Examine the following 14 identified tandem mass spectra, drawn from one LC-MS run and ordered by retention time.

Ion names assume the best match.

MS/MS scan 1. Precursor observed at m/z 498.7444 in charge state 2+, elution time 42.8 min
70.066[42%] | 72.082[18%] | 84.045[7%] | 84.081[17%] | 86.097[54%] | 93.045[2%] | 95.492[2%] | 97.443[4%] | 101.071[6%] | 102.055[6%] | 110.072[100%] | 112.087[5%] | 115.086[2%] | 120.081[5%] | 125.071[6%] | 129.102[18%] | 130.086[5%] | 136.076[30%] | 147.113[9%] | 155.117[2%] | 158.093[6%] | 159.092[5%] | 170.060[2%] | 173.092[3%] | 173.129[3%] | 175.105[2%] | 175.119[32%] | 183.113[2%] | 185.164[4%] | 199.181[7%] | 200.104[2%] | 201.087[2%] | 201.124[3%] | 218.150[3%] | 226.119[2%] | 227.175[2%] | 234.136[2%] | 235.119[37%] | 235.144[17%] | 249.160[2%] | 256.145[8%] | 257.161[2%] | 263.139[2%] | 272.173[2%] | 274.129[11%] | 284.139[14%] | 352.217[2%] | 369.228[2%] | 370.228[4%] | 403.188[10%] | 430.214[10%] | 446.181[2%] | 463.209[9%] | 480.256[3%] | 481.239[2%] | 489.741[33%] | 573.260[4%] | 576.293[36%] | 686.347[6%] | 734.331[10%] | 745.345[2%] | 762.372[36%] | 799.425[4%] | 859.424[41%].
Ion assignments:
- y1 +R, 175.119
- y3 +C[Carbamidomethyl]Q, 463.209
- y4 +I, 576.293
- y5 +W, 762.372
- y6 +P, 859.424
- y6(2+), 430.214
- b2 +HP, 235.119
- y1-NH3, 158.093
- y3-NH3, 446.181
- y5-NH3, 745.345
- b3-H2O, 403.188
- precursor-H2O(2+), 489.741
- internal PW-CO, 256.145
- internal PW, 284.139
- imm. P, 70.066
- imm. Q-NH3, 84.045
- imm. L/I, 86.097
- imm. Q, 101.071
- imm. H, 110.072
- imm. R-NH3, 112.087
- imm. W, 159.092
Shortlist:
* HPWIC[Carbamidomethyl]QR: 0.99
Calculated mass: 995.4760 Da
Bonds covered: 5 of 6
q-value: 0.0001
Order not shown by the fragments: C5-Q6

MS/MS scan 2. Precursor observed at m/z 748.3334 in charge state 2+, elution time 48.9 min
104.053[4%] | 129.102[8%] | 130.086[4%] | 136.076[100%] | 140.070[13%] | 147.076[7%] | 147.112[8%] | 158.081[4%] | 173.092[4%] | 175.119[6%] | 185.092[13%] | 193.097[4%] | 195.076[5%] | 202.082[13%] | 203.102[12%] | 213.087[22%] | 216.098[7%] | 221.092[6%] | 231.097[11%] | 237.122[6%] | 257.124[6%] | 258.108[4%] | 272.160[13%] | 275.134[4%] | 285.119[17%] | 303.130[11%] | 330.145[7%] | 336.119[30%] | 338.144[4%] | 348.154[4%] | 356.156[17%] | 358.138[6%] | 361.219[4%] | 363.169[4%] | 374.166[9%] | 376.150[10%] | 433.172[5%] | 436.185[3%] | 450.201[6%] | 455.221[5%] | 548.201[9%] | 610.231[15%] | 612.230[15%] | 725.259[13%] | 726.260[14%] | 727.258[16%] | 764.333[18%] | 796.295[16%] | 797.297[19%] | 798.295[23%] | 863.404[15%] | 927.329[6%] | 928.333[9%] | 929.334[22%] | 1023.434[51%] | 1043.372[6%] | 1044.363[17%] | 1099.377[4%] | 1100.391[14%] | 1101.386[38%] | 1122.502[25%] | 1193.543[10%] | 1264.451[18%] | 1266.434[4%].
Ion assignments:
- y1 +R, 175.119
- y3 +SV, 361.219
- y6 +C[Carbamidomethyl]NE, 764.333
- y7 +V, 863.404
- y8 +C[Carbamidomethyl], 1023.434
- y9 +V, 1122.502
- y10 +A, 1193.543
- b2 +SN, 202.082
- b3 +T, 303.130
- b4 +A, 374.166
- b3-H2O, 285.119
- b4-H2O, 356.156
- b5-H2O, 455.221
- a3, 275.134
- internal TAV, 272.160
Shortlist:
* SNTAVC[Carbamidomethyl]VC[Carbamidomethyl]NESVR: 0.99
Calculated mass: 1494.6555 Da
Bonds covered: 8 of 12
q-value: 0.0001
Order not shown by the fragments: S1-N2, C8-E10, S11-V12

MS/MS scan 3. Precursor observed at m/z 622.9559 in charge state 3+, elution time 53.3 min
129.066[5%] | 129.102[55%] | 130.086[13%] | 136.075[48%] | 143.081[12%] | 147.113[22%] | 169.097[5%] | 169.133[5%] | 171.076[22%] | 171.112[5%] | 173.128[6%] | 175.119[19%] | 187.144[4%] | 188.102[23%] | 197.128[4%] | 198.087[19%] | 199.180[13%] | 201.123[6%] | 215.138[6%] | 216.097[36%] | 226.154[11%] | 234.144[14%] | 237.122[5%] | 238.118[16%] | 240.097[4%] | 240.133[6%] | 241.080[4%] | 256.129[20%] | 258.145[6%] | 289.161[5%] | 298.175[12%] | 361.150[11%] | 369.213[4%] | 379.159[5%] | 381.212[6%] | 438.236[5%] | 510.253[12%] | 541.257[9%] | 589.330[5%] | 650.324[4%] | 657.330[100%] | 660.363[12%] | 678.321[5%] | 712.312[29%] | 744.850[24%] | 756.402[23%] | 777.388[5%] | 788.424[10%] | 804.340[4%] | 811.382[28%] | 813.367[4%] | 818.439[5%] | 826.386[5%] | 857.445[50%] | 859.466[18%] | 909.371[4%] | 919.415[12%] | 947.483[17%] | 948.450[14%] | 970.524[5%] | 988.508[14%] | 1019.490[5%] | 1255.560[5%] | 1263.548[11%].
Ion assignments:
- y1 +K, 147.113
- y2 +S, 234.144
- y3 +F, 381.212
- y4 +E, 510.253
- y6 +SD, 712.312
- y7 +V, 811.382
- y8 +H, 948.450
- y11 +DEA, 1263.548
- y13(2+) +PK, 744.850
- y14(2+) +Y, 826.386
- b2 +NT, 216.097
- b3 +Y, 379.159
- b8, 919.415
- y1-H2O, 129.102
- y1-NH3, 130.086
- b2-H2O, 198.087
- b3-H2O, 361.150
- a2, 188.102
- internal PKDEA, 541.257
- internal PKDEAH, 678.321
- imm. Y, 136.075
Shortlist:
* NTYPKDEAHVSDEFSK: 0.99
Calculated mass: 1865.8432 Da
Bonds covered: 10 of 15
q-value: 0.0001
Order not shown by the fragments: N1-T2, P4-K5, D6-A8, S11-D12

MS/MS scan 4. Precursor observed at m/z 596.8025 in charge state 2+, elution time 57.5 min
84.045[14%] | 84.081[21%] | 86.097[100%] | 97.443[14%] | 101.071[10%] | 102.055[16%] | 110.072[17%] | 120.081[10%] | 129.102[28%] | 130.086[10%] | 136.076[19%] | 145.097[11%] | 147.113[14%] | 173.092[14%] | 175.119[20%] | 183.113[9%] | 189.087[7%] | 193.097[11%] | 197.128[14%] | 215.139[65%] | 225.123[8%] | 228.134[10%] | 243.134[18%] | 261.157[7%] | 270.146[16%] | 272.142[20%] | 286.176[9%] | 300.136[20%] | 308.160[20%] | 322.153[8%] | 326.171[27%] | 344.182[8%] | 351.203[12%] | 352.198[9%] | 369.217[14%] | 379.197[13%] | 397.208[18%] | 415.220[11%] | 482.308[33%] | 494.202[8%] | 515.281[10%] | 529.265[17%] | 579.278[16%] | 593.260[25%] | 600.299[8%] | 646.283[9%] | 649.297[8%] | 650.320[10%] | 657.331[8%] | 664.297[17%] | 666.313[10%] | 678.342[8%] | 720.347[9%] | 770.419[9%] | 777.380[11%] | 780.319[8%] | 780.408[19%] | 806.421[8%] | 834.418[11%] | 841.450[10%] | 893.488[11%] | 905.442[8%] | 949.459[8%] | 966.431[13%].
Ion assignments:
- y1 +R, 175.119
- y2 +M[Oxidation], 322.153
- y4 +GD, 494.202
- y5 +V, 593.260
- y7 +LQ, 834.418
- y8 +A, 905.442
- b2 +ST, 189.087
- y6-CH4SO, 657.331
- y7-CH4SO, 770.419
- y8-CH4SO, 841.450
- b3-H2O, 270.146
- imm. Q-NH3, 84.045
- imm. L/I, 86.097
- imm. Q, 101.071
Shortlist:
* STVALQVGDM[Oxidation]R: 0.99
Calculated mass: 1191.5918 Da
Bonds covered: 7 of 10
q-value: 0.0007
Order not shown by the fragments: S1-T2, L5-Q6, G8-D9

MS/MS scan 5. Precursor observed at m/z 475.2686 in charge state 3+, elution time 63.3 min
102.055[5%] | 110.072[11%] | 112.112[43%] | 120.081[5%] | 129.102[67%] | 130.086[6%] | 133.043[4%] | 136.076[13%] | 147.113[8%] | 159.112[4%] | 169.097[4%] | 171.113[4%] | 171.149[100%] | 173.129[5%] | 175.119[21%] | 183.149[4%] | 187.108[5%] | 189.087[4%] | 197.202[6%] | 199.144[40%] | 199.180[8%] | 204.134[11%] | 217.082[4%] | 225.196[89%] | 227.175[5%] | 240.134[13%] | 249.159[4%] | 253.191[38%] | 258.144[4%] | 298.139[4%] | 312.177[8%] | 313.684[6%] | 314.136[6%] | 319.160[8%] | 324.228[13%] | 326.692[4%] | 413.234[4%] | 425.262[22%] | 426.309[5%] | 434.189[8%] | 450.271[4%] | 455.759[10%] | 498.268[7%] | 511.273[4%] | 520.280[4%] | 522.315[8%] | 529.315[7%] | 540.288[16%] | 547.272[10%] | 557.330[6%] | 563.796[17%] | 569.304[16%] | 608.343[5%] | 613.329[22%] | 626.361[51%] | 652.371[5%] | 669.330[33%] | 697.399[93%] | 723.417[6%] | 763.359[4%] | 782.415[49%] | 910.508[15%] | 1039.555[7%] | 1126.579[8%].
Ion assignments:
- y1 +R, 175.119
- y2 +H, 312.177
- y3 +L, 425.262
- y4 +D, 540.288
- y5 +E, 669.330
- y6 +L, 782.415
- y7 +K, 910.508
- y7(2+), 455.759
- y8 +E, 1039.555
- y8(2+), 520.280
- y9 +S, 1126.579
- y9(2+), 563.796
- y10(2+) +V, 613.329
- b2 +VV, 199.144
- y8-H2O(2+), 511.273
- a2, 171.149
- imm. E, 102.055
- imm. H, 110.072
Shortlist:
* VVVSEKLEDLHR: 0.99
Calculated mass: 1422.7831 Da
Bonds covered: 10 of 11
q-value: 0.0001
Order not shown by the fragments: none

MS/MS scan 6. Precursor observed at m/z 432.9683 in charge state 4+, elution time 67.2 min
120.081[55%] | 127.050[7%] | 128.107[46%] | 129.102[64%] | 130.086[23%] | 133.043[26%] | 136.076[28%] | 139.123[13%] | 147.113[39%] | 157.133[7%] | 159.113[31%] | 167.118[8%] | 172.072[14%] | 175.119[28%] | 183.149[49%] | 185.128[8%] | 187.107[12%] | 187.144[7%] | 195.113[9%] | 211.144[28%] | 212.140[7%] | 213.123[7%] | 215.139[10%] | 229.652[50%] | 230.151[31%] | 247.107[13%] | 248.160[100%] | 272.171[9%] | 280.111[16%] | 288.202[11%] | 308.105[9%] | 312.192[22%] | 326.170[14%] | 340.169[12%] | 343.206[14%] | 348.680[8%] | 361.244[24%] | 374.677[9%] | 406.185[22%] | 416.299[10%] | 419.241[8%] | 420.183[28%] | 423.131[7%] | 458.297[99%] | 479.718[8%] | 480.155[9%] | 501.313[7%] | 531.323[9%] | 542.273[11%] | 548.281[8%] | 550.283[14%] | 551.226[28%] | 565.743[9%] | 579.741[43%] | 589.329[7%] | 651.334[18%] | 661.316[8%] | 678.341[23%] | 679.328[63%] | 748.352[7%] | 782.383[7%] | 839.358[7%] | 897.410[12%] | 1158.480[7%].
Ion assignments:
- y1 +K, 147.113
- y2 +T, 248.160
- y3 +I, 361.244
- y4 +P, 458.297
- y4(2+), 229.652
- b5, 542.273
- b6 +H, 679.328
- b6(2+), 340.169
- b7 +C[Carbamidomethyl], 839.358
- b7(2+), 420.183
- b9(2+) +FD, 551.226
- b10 +G, 1158.480
- b10(2+), 579.741
- y1-H2O, 129.102
- y1-NH3, 130.086
- y2-H2O, 230.151
- b6-H2O, 661.316
- a6, 651.334
- internal IP-CO, 183.149
- internal IT-CO, 187.144
- internal IP, 211.144
- internal IT, 215.139
- internal C[Carbamidomethyl]F-CO, 280.111
- internal C[Carbamidomethyl]F, 308.105
- internal PIT, 312.192
- internal C[Carbamidomethyl]FD, 423.131
- internal C[Carbamidomethyl]FDG, 480.155
- imm. F, 120.081
- imm. C(cam), 133.043
Shortlist:
* AANREHC[Carbamidomethyl]FDGIPITK: 0.99
Calculated mass: 1727.8413 Da
Bonds covered: 9 of 14
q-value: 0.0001
Order not shown by the fragments: A1-E5, F8-D9

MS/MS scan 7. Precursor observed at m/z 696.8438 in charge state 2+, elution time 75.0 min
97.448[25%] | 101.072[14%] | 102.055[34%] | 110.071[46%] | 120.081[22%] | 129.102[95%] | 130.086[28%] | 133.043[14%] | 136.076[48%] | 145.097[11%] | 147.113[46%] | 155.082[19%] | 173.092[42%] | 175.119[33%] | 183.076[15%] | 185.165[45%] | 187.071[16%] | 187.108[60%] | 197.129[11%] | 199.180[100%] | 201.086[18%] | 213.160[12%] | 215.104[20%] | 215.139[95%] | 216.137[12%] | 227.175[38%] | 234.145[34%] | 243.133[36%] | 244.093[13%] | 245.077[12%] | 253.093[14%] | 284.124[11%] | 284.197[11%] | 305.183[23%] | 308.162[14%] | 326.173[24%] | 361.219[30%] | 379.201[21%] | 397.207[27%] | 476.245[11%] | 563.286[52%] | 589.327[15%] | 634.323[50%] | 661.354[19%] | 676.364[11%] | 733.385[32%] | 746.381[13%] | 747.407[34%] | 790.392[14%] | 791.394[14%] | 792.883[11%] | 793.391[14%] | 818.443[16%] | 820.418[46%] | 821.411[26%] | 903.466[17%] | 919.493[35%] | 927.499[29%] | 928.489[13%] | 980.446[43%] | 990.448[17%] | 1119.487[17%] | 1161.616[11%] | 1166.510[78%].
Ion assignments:
- y1 +R, 175.119
- y3 +SV, 361.219
- y4 +D, 476.245
- y5 +I, 589.327
- y6 +S, 676.364
- y7 +G, 733.385
- y8 +S, 820.418
- y9 +C[Carbamidomethyl], 980.446
- y11 +GE, 1166.510
- b2 +LL, 227.175
- b3 +G, 284.197
- b11, 1119.487
- a2, 199.180
- imm. E, 102.055
- imm. C(cam), 133.043
Shortlist:
* LLGEC[Carbamidomethyl]SGSIDSVR: 0.99
Calculated mass: 1391.6715 Da
Bonds covered: 11 of 12
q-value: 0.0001
Order not shown by the fragments: none

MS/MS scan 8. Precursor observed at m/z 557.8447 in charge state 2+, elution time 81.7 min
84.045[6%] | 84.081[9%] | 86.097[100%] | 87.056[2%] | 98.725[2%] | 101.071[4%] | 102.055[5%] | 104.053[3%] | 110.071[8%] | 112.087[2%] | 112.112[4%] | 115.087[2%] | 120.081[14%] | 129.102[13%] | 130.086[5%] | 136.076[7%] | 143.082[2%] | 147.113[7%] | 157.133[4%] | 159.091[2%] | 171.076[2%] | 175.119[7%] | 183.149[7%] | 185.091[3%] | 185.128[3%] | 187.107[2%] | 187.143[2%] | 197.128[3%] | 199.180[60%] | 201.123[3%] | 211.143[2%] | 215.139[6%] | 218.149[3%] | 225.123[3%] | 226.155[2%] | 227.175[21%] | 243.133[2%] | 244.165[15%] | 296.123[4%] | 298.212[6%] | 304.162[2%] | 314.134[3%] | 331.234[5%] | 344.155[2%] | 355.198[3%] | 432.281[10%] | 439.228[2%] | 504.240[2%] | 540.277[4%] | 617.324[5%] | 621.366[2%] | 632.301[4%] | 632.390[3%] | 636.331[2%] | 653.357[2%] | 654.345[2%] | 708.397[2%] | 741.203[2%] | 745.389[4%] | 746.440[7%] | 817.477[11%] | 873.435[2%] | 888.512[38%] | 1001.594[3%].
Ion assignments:
- y1 +K, 147.113
- y2 +A, 218.149
- y3 +L, 331.234
- y4 +T, 432.281
- y6 +SI, 632.390
- y7 +N, 746.440
- y8 +A, 817.477
- y9 +A, 888.512
- y10 +I, 1001.594
- b2 +II, 227.175
- b3 +A, 298.212
- y1-H2O, 129.102
- y1-NH3, 130.086
- y2-NH3, 201.123
- a2, 199.180
- internal AA-CO, 115.087
- internal AA, 143.082
- internal IA-CO, 157.133
- internal IA, 185.128
- internal IT-CO, 187.143
- internal IT-H2O, 197.128
- internal IT, 215.139
- internal AANS, 344.155
- imm. K-NH3, 84.081
- imm. L/I, 86.097
- imm. N, 87.056
Shortlist:
* IIAANSITLAK: 0.99
Calculated mass: 1113.6758 Da
Bonds covered: 9 of 10
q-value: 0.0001
Order not shown by the fragments: S6-I7

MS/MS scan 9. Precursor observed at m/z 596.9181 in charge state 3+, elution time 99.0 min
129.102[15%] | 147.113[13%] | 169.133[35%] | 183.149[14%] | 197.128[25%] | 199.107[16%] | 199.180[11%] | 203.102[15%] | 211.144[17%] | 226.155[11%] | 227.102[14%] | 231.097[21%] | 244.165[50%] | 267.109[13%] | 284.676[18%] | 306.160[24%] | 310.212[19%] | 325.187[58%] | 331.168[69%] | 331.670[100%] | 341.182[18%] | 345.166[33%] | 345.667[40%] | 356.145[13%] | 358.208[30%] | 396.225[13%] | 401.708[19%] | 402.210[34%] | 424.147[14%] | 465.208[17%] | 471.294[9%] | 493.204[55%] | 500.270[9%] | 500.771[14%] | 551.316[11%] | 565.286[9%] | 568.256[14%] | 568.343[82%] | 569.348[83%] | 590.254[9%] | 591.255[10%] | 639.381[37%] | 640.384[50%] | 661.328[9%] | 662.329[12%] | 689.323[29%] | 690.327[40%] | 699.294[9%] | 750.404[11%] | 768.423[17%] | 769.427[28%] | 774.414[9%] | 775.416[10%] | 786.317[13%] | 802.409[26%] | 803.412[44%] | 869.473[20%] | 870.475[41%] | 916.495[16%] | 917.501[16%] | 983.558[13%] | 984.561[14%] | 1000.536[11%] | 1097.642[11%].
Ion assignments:
- y2 +MR, 306.160
- y4 +FD, 568.256
- y5 +M, 699.294
- y6 +S, 786.317
- b2 +TP, 199.107
Shortlist:
* TPVSDDAESTSMFDMR: 0.90
Calculated mass: 1787.7342 Da
Bonds covered: 5 of 15
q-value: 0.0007
Order not shown by the fragments: T1-P2, V3-T10, F13-D14, M15-R16

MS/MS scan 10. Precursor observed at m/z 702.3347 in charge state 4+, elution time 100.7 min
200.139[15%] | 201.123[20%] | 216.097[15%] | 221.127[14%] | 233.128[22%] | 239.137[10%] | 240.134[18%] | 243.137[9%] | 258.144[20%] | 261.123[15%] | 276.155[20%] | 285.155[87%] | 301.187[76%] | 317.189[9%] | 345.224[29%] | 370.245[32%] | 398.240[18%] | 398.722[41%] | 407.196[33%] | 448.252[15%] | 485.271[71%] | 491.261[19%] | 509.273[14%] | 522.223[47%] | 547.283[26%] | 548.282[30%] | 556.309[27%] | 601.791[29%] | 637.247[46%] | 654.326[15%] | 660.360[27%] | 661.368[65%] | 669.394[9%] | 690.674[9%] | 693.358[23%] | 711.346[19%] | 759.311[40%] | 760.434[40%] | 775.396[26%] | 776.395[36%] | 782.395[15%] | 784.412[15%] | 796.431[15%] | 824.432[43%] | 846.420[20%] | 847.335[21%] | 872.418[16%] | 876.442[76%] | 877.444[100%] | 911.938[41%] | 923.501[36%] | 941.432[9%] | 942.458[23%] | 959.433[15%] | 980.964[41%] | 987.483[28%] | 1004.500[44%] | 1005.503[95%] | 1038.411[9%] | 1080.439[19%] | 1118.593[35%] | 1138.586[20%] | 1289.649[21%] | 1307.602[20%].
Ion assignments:
- y3 +PGK, 301.187
- y5 +PS, 485.271
- y5(2+), 243.137
- y6 +A, 556.309
- y7 +L, 669.394
- y8 +D, 784.412
- b7, 759.311
- b9 +LS, 959.433
- b9-H2O, 941.432
Shortlist:
* DKEAEADLSFQSFHSTQTDLAPSPGK: 0.90
Calculated mass: 2805.3093 Da
Bonds covered: 7 of 25
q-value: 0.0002
Order not shown by the fragments: D1-D7, L8-S9, F10-T18, P22-S23, P24-K26

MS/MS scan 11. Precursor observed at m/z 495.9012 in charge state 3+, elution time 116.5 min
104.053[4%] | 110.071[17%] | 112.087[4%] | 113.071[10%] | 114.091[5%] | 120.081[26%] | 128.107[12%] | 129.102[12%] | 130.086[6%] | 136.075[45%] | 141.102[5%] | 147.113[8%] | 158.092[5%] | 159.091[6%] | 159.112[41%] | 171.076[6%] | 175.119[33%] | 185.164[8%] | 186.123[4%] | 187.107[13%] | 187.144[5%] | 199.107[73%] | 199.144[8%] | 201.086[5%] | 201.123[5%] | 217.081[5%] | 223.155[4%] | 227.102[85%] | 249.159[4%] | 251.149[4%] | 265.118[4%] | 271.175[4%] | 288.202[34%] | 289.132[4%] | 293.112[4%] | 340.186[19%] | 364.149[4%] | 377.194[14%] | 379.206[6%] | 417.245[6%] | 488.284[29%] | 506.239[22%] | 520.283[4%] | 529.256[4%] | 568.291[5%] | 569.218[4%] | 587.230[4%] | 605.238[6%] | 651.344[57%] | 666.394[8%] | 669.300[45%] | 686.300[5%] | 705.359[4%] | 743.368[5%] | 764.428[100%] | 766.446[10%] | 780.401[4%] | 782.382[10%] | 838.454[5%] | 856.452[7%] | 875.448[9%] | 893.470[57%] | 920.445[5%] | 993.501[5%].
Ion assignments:
- y1 +R, 175.119
- y3 +AM, 377.194
- y4 +E, 506.239
- y5 +Y, 669.300
- y6 +I, 782.382
- b2 +TD, 217.081
- b6, 605.238
- y1-NH3, 158.092
- y2-NH3, 289.132
- b6-H2O, 587.230
- b7-H2O, 686.300
- internal YEA, 364.149
- imm. M, 104.053
- imm. R-NH3, 112.087
- imm. Y, 136.075
Shortlist:
* TDSTAEVIYEAMR: 0.99
Calculated mass: 1484.6817 Da
Bonds covered: 7 of 12
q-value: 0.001
Order not shown by the fragments: T1-D2, S3-E6, A11-M12

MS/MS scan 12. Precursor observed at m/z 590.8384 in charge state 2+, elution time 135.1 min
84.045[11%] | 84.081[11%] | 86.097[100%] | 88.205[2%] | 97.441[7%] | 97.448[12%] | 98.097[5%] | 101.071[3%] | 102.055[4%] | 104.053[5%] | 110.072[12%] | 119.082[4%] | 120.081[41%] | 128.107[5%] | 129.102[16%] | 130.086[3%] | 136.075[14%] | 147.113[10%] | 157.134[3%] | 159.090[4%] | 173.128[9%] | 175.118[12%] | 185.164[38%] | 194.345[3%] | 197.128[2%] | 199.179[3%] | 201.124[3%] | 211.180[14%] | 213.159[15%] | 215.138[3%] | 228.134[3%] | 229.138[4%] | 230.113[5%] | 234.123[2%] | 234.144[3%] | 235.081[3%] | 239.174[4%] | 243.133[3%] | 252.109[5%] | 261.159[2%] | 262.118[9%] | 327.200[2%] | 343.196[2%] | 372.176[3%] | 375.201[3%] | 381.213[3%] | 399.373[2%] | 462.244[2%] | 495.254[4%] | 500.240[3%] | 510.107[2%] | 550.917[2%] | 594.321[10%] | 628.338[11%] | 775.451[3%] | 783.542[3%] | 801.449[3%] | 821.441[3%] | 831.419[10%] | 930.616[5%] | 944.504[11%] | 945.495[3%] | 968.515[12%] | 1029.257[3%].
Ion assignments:
- y1 +K, 147.113
- y2 +S, 234.144
- y3 +F, 381.213
- y4 +N, 495.254
- y5 +V, 594.321
- y7 +NI, 821.441
- y8 +F, 968.515
- b2 +VI, 213.159
- y1-H2O, 129.102
- y1-NH3, 130.086
- a2, 185.164
- internal NI, 228.134
- internal FN-CO, 234.123
- internal IF, 261.159
- internal FN, 262.118
- internal NIV, 327.200
- internal IFN, 375.201
- imm. K-NH3, 84.081
- imm. L/I, 86.097
- imm. F, 120.081
Shortlist:
* VIFNIVNFSK: 0.99
Calculated mass: 1179.6652 Da
Bonds covered: 7 of 9
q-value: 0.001
Order not shown by the fragments: V1-I2, N4-I5

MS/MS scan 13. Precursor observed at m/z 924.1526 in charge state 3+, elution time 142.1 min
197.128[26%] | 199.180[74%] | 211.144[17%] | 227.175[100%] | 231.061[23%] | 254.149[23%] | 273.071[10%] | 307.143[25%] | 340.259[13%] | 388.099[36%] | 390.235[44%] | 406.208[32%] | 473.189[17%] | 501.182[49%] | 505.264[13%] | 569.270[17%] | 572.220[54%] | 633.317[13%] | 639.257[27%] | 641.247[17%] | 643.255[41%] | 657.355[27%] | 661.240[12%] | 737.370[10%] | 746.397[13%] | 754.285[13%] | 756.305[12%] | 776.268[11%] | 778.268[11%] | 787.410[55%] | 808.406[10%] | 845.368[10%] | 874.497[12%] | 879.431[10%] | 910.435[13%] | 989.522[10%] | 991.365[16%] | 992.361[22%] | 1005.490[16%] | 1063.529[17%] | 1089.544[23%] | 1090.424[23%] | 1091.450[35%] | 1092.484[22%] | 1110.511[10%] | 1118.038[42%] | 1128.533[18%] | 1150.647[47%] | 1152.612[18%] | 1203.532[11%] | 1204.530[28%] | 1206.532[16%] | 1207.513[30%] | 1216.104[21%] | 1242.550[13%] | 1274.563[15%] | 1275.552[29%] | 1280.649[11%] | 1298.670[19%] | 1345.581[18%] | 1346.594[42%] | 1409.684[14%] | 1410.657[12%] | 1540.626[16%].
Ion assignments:
- y4, 390.235
- y5 +D, 505.264
- y6 +Q, 633.317
- y7 +L, 746.397
- y8 +K, 874.497
- y9 +D, 989.522
- y10 +Y, 1152.612
- y11 +Q, 1280.649
- y12 +E, 1409.684
- y18(2+), 1005.490
- y20(2+) +PA, 1089.544
- y21(2+) +G, 1118.038
- y23(2+) +PV, 1216.104
- b2 +LI, 227.175
- b3 +L, 340.259
- a2, 199.180
- internal PVG, 254.149
Shortlist:
* LILPVGPAGGNQMLEQYDKLQDGSVK: 0.99
Calculated mass: 2769.4371 Da
Bonds covered: 14 of 25
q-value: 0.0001
Order not shown by the fragments: P4-V5, P7-A8, G9-L14, G23-K26

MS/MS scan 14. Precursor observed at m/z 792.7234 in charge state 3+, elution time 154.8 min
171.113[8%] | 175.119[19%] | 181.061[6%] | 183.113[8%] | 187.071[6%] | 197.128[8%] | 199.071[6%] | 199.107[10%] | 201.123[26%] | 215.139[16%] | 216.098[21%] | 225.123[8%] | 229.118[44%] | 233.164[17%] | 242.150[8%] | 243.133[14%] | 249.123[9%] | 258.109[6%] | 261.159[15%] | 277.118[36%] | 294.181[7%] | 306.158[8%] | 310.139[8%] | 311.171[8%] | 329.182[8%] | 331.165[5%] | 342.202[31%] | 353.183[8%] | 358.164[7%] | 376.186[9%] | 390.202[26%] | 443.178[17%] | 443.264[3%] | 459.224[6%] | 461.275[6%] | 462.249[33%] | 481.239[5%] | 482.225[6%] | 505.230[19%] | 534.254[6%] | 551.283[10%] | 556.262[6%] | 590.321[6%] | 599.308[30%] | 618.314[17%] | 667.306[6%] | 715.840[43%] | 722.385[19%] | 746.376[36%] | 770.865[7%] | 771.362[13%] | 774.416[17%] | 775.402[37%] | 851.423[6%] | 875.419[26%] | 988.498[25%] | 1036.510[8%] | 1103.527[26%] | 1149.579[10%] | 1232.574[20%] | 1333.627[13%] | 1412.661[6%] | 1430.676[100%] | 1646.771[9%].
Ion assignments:
- y1 +R, 175.119
- y2 +M, 306.158
- y4 +GV, 462.249
- y5 +H, 599.308
- y6 +F, 746.376
- y7 +E, 875.419
- y8 +L, 988.498
- y9 +D, 1103.527
- y10 +E, 1232.574
- y11 +T, 1333.627
- y11(2+), 667.306
- y12 +P, 1430.676
- y12(2+), 715.840
- b2 +LD, 229.118
- b3 +L, 342.202
- b5 +FE, 618.314
- y12-H2O, 1412.661
- y13-H2O(2+), 770.865
- y13-NH3(2+), 771.362
- a2, 201.123
- a5, 590.321
- internal PT-CO, 171.113
- internal PT, 199.107
- internal EI-CO, 215.139
- internal SQ, 216.098
- internal EI-H2O, 225.123
- internal LF-CO, 233.164
- internal EI, 243.133
- internal FE-CO, 249.123
- internal LF, 261.159
- internal FE, 277.118
- internal ISQ-H2O, 311.171
- internal ISQ, 329.182
- internal DLF, 376.186
- internal LFE, 390.202
- internal PTED, 443.178
- internal DLFE, 505.230
- internal PTEDL, 556.262
Shortlist:
* LDLFEISQPTEDLEFHGVMR: 0.99
Calculated mass: 2375.1467 Da
Bonds covered: 14 of 19
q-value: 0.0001
Order not shown by the fragments: L1-D2, F4-E5, I6-Q8, G17-V18

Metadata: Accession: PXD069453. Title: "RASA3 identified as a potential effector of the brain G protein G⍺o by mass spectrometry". The sample analysed here came from Mus musculus. Sample details: material: whole brain lysate immunoprecipitate; treatment: control IgG IP; extract: gel plug in-gel tryptic digest. The enzyme used for digestion was trypsin. Instrument used: Q Exactive Plus. Fragmentation used: HCD.